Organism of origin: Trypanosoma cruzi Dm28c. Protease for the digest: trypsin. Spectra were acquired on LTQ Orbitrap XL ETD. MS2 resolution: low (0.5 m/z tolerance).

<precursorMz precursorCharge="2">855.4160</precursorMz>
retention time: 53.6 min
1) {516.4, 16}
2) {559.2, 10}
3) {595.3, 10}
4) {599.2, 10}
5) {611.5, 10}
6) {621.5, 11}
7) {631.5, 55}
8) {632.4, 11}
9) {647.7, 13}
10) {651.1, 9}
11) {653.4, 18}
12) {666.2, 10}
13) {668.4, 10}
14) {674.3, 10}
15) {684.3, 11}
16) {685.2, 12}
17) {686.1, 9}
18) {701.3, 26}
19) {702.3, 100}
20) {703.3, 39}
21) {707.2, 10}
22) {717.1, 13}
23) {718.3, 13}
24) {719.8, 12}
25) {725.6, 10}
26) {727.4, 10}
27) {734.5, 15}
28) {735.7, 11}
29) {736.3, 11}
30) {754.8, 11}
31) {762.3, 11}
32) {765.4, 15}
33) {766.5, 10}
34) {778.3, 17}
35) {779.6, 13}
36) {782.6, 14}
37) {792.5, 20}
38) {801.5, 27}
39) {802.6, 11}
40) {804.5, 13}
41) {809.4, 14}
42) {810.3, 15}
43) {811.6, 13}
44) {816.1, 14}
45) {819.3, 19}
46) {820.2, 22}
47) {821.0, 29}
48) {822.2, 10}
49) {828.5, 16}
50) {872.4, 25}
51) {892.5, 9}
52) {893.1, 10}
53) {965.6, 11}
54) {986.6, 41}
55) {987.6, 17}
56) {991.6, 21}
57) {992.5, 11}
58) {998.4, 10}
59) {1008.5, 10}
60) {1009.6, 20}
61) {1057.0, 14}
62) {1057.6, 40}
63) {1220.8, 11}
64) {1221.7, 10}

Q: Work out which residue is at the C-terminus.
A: Arginine, symbol R.

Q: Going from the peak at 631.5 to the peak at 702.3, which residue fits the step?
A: The interval measures 70.8 and matches alanine (A), residue mass 71.0.

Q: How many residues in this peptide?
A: Number of residues: 15.

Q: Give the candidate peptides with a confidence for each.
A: LNFDYANAVADVQNR, very strong

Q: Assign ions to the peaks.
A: 702.3 -> y6, 631.5 -> y5, 986.6 -> y9, 1057.6 -> y10, 703.3 -> y6 M+1, 801.5 -> y7, 872.4 -> y8, 991.6 -> b9-NH3, 653.4 -> b5, 987.6 -> y9 M+1, 516.4 -> y4, 802.6 -> y7 M+1, 632.4 -> y5 M+1, 992.5 -> b9-NH3 M+1, 668.4 -> y12++, 1008.5 -> b9, 892.5 -> b8-NH3

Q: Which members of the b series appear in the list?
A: b5 and b9.